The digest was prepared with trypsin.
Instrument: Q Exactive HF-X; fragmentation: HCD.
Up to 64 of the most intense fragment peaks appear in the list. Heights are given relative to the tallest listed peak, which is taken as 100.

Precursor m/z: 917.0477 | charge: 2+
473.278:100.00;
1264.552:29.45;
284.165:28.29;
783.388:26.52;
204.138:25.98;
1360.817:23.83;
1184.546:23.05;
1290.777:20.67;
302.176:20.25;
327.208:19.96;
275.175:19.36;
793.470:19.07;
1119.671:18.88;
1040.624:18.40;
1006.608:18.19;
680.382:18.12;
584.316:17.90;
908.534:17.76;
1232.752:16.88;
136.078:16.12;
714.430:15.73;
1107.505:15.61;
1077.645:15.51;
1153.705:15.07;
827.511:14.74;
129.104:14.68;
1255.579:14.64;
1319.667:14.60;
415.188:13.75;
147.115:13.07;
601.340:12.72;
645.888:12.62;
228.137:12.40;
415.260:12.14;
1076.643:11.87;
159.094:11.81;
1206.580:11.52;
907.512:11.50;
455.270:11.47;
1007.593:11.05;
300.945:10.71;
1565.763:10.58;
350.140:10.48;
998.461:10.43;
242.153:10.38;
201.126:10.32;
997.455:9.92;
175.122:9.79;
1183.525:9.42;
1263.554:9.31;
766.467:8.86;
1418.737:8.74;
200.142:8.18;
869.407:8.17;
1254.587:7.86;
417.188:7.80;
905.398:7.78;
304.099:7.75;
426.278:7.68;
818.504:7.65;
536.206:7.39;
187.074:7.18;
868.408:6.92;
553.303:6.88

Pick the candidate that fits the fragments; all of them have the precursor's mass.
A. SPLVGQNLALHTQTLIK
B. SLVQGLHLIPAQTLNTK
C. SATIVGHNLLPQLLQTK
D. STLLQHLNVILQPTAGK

STLLQHLNVILQPTAGK, option D. Series b and y, matched ions: 2 for A, 3 for B, 3 for C and 18 for D.

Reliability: almost certain
Annotated peaks:
  147.12 y1
  204.14 y2
  275.18 y3
  473.28 y5
  601.34 y6
  714.43 y7
  827.51 y8
  1040.62 y10
  1153.71 y11
  1290.78 y12
  645.89 y12²⁺
  766.47 y14²⁺
  302.18 b3
  415.26 b4
  680.38 b6
  793.47 b7
  907.51 b8
  1119.67 b10
  1232.75 b11
  1360.82 b12
  129.10 y1-H2O
  455.27 y5-H2O
  584.32 y6-NH3
  284.17 b3-H2O
  908.53 precursor-NH3²⁺
  200.14 int. LN-CO
  228.14 int. LN
  242.15 int. LQ
  327.21 int. LNV